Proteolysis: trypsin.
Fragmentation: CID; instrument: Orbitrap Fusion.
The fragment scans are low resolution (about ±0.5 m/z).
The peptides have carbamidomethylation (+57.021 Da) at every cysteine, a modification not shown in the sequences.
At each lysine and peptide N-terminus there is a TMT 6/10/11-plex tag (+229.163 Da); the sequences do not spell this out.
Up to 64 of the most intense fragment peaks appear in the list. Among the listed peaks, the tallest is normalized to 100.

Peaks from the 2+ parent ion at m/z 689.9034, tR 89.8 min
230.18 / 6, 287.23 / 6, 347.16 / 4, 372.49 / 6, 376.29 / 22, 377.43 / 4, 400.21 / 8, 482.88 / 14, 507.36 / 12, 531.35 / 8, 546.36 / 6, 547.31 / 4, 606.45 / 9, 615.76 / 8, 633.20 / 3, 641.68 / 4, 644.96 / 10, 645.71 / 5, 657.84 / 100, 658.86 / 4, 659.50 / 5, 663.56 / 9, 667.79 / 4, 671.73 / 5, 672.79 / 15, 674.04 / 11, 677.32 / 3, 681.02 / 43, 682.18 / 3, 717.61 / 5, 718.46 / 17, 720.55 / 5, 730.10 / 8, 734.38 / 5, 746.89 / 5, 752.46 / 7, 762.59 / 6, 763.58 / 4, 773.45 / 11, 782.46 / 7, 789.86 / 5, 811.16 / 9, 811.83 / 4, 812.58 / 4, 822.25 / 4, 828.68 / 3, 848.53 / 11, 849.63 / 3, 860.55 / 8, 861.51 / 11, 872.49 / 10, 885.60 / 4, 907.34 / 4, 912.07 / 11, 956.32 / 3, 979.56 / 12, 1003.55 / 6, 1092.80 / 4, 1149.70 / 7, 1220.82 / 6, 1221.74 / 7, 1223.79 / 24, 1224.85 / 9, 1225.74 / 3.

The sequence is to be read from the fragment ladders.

The precursor sits at m/z 689.9034 with charge 2+, so the neutral mass is 1377.792 Da.

y ladder from the C-terminus, baseline water + proton = 19.018:
y1 376.29: +357.27 = K(+229.16)
y2 507.36: +131.07 = M
y3 606.45: +99.09 = V
y4 734.38: +127.93 = Q
y5 848.53: +114.15 = N
y6 979.56: +131.03 = M
Remaining mass between the last y ion and MH+: 399.24 = a gap, perhaps A + V, or G + L/I, after taking off the terminal +229.16

b ladder from the N-terminus, baseline proton = 1.007:
b1 287.23: +286.22 = G with the terminal +229.16
b2 400.21: +112.98 = L/I
b3 531.35: +131.14 = M
b5 773.45: +242.10 = a gap, perhaps E + L/I, or N + Q
b6 872.49: +99.04 = V
b7 1003.55: +131.06 = M
From the last b ion to the whole peptide (MH+, less water): 357.24 = K(+229.16)

Peptide: GLMNQVMK | calculated mass: 1377.788 Da. The mass differences alone cannot distinguish L from I.

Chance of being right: 0.99
Ions assigned: prec-H2O(2+) (681.02), y1 (376.29), y6 (979.56), y2 (507.36), y5 (848.53), b5 (773.45), b6 (872.49), y3 (606.45), b3 (531.35), b2 (400.21), b7 (1003.55), b1 (287.23), y4 (734.38), y1 M+1 (377.43), y5 M+1 (849.63)